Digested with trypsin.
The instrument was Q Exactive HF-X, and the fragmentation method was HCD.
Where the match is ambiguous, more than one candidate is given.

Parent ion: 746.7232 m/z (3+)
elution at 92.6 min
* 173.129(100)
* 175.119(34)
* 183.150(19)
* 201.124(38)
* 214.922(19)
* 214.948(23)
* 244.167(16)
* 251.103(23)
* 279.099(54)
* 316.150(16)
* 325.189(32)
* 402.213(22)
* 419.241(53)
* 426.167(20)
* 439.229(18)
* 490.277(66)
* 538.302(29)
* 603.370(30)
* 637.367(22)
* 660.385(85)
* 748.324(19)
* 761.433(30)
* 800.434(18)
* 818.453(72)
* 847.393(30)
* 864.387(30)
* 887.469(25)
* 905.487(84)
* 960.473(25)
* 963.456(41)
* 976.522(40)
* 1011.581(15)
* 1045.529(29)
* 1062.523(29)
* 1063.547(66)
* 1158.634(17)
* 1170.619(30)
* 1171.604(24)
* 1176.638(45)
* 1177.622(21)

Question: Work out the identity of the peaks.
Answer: 175.119: y1 +R, 419.241: y3 +PF, 490.277: y4 +A, 603.370: y5 +I, 660.385: y6 +G, 761.433: y7 +T, 818.453: y8 +G, 905.487: y9 +S, 976.522: y10 +A, 1063.547: y11 +S, 1176.638: y12 +L, 279.099: b2 +YD, 426.167: b3 +F, 864.387: b7, 963.456: b8 +V, 1062.523: b9 +V, 402.213: y3-NH3, 800.434: y8-H2O, 887.469: y9-H2O, 1045.529: y11-H2O, 1158.634: y12-H2O, 251.103: a2, 173.129: int(LS-CO), 201.124: int(LS), 325.189: int(PVQ), 439.229: int(PVQN), 538.302: int(PVQNV), 637.367: int(PVQNVV)

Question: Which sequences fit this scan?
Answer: YDFPVQNVVLSASGTGIAPFR
Estimated probability: 99%
Other contenders: n/a

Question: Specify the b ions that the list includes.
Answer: b2, b3, b7, b8 and b9.

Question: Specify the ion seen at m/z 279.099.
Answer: Assignment for m/z 279.099: b2, i.e. the first 2 residues (YD), charge 1+.

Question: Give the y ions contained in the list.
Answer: y1, y3, y4, y5, y6, y7, y8, y9, y10, y11 and y12.